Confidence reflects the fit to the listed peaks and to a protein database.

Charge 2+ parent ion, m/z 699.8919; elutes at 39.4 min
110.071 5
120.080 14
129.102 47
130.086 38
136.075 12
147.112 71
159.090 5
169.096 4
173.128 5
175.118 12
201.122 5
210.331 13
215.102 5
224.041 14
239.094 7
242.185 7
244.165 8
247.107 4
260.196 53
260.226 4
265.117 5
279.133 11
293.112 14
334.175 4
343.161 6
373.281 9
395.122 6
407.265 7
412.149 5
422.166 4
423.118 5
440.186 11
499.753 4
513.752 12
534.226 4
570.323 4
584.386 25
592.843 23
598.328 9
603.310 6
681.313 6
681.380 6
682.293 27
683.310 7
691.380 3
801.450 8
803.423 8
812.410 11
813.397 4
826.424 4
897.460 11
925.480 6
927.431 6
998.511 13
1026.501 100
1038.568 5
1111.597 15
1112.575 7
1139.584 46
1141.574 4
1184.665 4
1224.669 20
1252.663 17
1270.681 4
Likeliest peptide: VDLNRPMAEILK, 0.99
Chemical formula: C61H107N17O18S; Calculated monoisotopic mass: 1397.7701 Da; Mass error: -0.6 ppm; Share of listed intensity explained: 59%; Cleavages seen: 7 of 11; Residues the ladder does not order: V1-D2, L3-R5, P6-M7
Identified fragments:
y1-18	129.102
y1-17	130.086
y1	147.112
b2	215.102
y2-18	242.185
y2	260.196
DLN internal	343.161
y3	373.281
b9^2	513.752
y10^2	592.843
b5	598.328
prec-17^2	691.380
y7	801.450
b7	826.424
b8	897.460
a9	998.511
b9	1026.501
b10	1139.584
a11	1224.669
b11	1252.663

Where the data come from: Digestion: trypsin. MS/MS acquired on Q Exactive HF.